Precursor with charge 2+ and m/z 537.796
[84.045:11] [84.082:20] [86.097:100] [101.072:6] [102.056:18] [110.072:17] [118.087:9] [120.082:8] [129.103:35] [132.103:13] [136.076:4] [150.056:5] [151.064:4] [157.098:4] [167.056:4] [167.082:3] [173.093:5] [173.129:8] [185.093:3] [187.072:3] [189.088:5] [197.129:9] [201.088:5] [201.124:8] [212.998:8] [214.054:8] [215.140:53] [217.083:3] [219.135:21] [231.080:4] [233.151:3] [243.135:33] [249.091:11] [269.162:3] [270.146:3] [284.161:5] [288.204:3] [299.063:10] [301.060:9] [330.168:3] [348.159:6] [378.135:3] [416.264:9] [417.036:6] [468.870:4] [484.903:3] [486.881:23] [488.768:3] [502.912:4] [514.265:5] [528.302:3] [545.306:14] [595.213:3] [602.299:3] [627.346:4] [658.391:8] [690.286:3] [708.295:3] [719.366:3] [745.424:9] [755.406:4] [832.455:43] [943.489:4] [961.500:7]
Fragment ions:
132.103 y1 +L
288.204 y2 +R
416.264 y3 +Q
545.306 y4 +E
658.391 y5 +I
745.424 y6 +S
832.455 y7 +S
961.500 y8 +E
243.135 b2 +LE
330.168 b3 +S
943.489 b8
215.140 a2
173.129 internal-SI-28
189.088 internal-ES-28
201.124 internal-SI
217.083 internal-ES
84.045 E-18 immonium
86.097 L/I immonium
101.072 Q immonium
102.056 E immonium
Likeliest peptide: LESSIEQRL (confidence 0.99)
PTMs: none | Molecular formula: C45H79N13O17 | Share of listed intensity explained: 54% | Protein: Serine/threonine-protein kinase SMG1 (SMG1, Q96Q15) | Location: 3253-3261 | Species: Homo sapiens | Measured neutral mass: 1073.577 Da

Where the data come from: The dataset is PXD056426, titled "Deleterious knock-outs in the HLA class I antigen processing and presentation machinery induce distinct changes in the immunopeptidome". Material from Homo sapiens was analysed. Sample details: strain: HAP1; material: cultured cells; extract: HLA class I immunopeptides (W6/32 immunoprecipitation). These peptides were analyzed without prior protease digestion. MS2 spectra: HCD, acquired on Q Exactive HF.